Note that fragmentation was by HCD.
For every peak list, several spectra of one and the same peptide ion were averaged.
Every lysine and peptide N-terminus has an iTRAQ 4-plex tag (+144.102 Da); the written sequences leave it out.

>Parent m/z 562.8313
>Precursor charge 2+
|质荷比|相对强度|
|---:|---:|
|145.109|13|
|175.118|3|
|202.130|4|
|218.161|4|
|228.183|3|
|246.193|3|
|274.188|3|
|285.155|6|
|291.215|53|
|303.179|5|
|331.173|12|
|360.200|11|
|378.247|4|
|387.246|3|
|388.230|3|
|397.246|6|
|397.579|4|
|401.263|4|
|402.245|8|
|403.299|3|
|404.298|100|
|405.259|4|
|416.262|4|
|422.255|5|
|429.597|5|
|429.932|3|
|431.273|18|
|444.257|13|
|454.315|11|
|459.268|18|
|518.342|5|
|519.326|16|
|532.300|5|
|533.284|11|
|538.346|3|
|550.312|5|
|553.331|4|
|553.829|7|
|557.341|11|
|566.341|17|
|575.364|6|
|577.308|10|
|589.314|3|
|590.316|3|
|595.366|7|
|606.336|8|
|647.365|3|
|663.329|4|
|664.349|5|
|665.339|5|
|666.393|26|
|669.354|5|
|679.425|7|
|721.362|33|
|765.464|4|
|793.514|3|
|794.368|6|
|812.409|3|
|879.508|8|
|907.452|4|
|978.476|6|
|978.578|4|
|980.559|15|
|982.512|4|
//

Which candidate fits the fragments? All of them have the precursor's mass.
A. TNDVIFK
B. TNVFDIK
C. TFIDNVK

B, peptide TNVFDIK. Match counts for b and y ions: 4 for A, 10 for B and 2 for C.

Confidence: confident
Ion assignments:
- 404.298: y2
- 291.215: y1
- 721.362: b5
- 666.393: y4
- 431.273: a3
- 459.268: b3
- 519.326: y3
- 145.109: intact tag
- 360.200: b2
- 879.508: y6
- 606.336: b4
- 553.829: precursor-H2O++
- 765.464: y5
- 218.161: a1
- 589.314: b4-NH3
- 274.188: y1-NH3